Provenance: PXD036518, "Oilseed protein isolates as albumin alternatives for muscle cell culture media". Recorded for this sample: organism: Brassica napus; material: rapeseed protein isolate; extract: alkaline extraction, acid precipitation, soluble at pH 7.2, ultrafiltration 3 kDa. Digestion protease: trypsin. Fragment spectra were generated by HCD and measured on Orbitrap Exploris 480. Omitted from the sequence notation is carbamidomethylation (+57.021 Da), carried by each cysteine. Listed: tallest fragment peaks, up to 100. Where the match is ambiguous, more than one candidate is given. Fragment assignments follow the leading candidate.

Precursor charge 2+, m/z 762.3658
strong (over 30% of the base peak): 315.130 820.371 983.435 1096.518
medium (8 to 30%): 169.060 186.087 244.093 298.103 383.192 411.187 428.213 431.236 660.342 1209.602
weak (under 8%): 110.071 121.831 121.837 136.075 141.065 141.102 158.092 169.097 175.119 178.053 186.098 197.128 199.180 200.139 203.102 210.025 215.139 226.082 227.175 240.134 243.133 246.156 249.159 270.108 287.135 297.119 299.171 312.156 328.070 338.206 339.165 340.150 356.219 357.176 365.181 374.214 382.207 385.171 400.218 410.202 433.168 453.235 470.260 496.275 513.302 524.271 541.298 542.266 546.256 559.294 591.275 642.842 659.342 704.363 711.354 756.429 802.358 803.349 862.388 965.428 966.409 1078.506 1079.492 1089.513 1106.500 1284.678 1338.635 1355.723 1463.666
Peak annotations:
  175.119 y_1
  246.156 y_2
  374.214 y_3
  431.236 y_4
  559.294 y_5
  660.342 y_6
  820.371 y_7
  983.435 y_8
  1096.518 y_9
  1209.602 y_10
  1338.635 y_11
  186.087 b_2
  315.130 b_3
  428.213 b_4
  541.298 b_5
  704.363 b_6
  542.266 y_5-NH3
  802.358 y_7-H2O
  803.349 y_7-NH3
  966.409 y_8-NH3
  1078.506 y_9-H2O
  1079.492 y_9-NH3
  169.060 b_2-NH3
  297.119 b_3-H2O
  298.103 b_3-NH3
  410.202 b_4-H2O
  411.187 b_4-NH3
  524.271 b_5-NH3
  158.092 a_2
  287.135 a_3
  400.218 a_4
  513.302 a_5
  199.180 int IL-CO
  215.139 int EI-CO
  226.082 int NE-H2O
  227.175 int IL
  243.133 int EI
  244.093 int NE
  338.206 int EIL-H2O
  339.165 int NEI-H2O
  356.219 int EIL
  357.176 int NEI
  470.260 int NEIL
  136.075 Y immonium
Leading candidate: ANEILYCTQGQAR
How sure: 99%
PTMs: only the fixed ones
Molecular formula: C63H102N20O22S
Theoretical neutral mass: 1522.7198 Da
Share of listed intensity explained: 87%
Bond coverage: 11 of 12
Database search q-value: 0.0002
Residues whose order the peaks leave open: A1-N2